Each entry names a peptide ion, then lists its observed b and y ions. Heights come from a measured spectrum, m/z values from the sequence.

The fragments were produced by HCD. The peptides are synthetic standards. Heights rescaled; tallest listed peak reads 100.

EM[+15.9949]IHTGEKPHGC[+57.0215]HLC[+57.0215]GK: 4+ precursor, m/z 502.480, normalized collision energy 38
147.113 / 38 "y1"
204.134 / 54 "y2"
277.085 / 11 "b2"
307.658 / 10 "y5(2+)"
355.829 / 38 "y9(3+)"
364.165 / 100 "y3"
416.184 / 20 "y7(2+)"
477.249 / 54 "y4"
484.713 / 76 "y8(2+)"
494.231 / 29 "y13(3+)"
533.240 / 58 "y9(2+)"
539.917 / 41 "y14(3+)"
597.287 / 24 "y10(2+)"
614.308 / 19 "y5"
690.319 / 26 "y12(2+)"
740.843 / 35 "y13(2+)"
831.360 / 44 "y7"
1065.472 / 23 "y9"

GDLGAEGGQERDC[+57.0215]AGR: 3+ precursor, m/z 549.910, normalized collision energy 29
173.056 / 2 "b2"
175.119 / 1 "y1"
232.140 / 1 "y2"
286.140 / 3 "b3"
343.161 / 2 "b4"
367.672 / 1 "y6(2+)"
414.198 / 3 "b5"
432.193 / 1 "y7(2+)"
463.208 / 2 "y4"
496.222 / 1 "y8(2+)"
524.733 / 3 "y9(2+)"
543.241 / 1 "b6"
553.244 / 32 "y10(2+)"
578.235 / 1 "y5"
600.262 / 1 "b7"
617.765 / 35 "y11(2+)"
653.284 / 29 "y12(2+)"
673.276 / 3 "b13(2+)"
681.794 / 100 "y13(2+)"
734.336 / 1 "y6"
738.336 / 9 "y14(2+)"

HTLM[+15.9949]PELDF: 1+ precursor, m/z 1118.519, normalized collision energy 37
239.114 / 100 "b2"
281.113 / 6 "y2"
352.198 / 50 "b3"
394.197 / 8 "y3"
499.233 / 92 "b4"
620.293 / 83 "y5"
725.329 / 15 "b6"
767.328 / 11 "y6"
838.413 / 8 "b7"
953.440 / 11 "b8"

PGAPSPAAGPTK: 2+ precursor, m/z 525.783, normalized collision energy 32
147.113 / 7 "y1"
155.081 / 67 "b2"
226.119 / 98 "b3"
248.160 / 1 "y2"
321.184 / 8 "y7(2+)"
323.171 / 5 "b4"
345.213 / 6 "y3"
364.701 / 2 "y8(2+)"
402.235 / 15 "y4"
410.203 / 4 "b5"
413.227 / 25 "y9(2+)"
448.745 / 8 "y10(2+)"
473.272 / 10 "y5"
544.309 / 2 "y6"
578.293 / 2 "b7"
641.362 / 41 "y7"
649.330 / 2 "b8"
706.352 / 2 "b9"
728.394 / 16 "y8"
825.446 / 100 "y9"
896.484 / 14 "y10"
904.452 / 1 "b11"
953.505 / 38 "y11"

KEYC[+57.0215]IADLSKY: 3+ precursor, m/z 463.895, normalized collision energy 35
182.081 / 60 "y1"
199.108 / 3 "y3(2+)"
211.108 / 1 "b3(2+)"
255.650 / 3 "y4(2+)"
258.145 / 13 "b2"
291.123 / 8 "b4(2+)"
310.176 / 44 "y2"
347.665 / 1 "b5(2+)"
383.184 / 1 "b6(2+)"
397.208 / 46 "y3"
421.208 / 21 "b3"
510.292 / 21 "y4"
581.239 / 100 "b4"
625.319 / 48 "y5"
694.323 / 31 "b5"
696.356 / 28 "y6"
765.360 / 3 "b6"
809.440 / 1 "y7"
880.387 / 6 "b7"

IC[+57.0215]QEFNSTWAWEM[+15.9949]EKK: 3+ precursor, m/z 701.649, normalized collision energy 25
147.113 / 2 "y1"
274.122 / 43 "b2"
275.208 / 7 "y2"
402.181 / 3 "b3"
531.223 / 5 "b4"
612.790 / 2 "y9(2+)"
656.306 / 5 "y10(2+)"
680.328 / 14 "y5"
713.327 / 6 "y11(2+)"
786.861 / 18 "y12(2+)"
851.383 / 31 "y13(2+)"
866.408 / 9 "y6"
915.412 / 100 "y14(2+)"
937.445 / 8 "y7"
995.427 / 42 "y15(2+)"

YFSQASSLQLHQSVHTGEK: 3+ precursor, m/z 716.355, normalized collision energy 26
147.113 / 1 "y1"
311.139 / 22 "b2"
333.177 / 1 "y3"
398.171 / 4 "b3"
511.754 / 1 "y9(2+)"
526.230 / 2 "b4"
571.283 / 3 "y5"
597.267 / 3 "b5"
632.326 / 2 "y11(2+)"
688.868 / 3 "y12(2+)"
732.384 / 7 "y13(2+)"
757.384 / 2 "y7"
775.900 / 26 "y14(2+)"
788.891 / 1 "b14(2+)"
811.418 / 35 "y15(2+)"
875.448 / 12 "y16(2+)"
885.442 / 3 "y8"
918.964 / 100 "y17(2+)"
992.498 / 9 "y18(2+)"
1022.501 / 3 "y9"

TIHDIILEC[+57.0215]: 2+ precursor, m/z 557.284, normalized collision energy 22
179.048 / 100 "y1"
308.091 / 31 "y2"
421.175 / 19 "y3"
467.225 / 7 "b4"
468.263 / 6 "b8(2+)"
534.259 / 5 "y4"
580.309 / 19 "b5"
693.393 / 48 "b6"
806.477 / 58 "b7"
935.520 / 79 "b8"

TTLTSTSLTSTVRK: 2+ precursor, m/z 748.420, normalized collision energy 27
147.113 / 8 "y1"
203.103 / 45 "b2"
303.214 / 12 "y2"
316.187 / 17 "b3"
402.282 / 4 "y3"
417.234 / 24 "b4"
496.790 / 5 "y9(2+)"
503.330 / 11 "y4"
504.266 / 5 "b5"
540.306 / 16 "y10(2+)"
590.362 / 26 "y5"
590.830 / 57 "y11(2+)"
605.314 / 5 "b6"
647.372 / 100 "y12(2+)"
675.367 / 9 "b13(2+)"
691.410 / 51 "y6"
697.896 / 21 "y13(2+)"
804.494 / 39 "y7"
891.526 / 61 "y8"
992.573 / 60 "y9"
1079.605 / 89 "y10"
1180.653 / 94 "y11"
1293.737 / 27 "y12"
1349.727 / 4 "b13"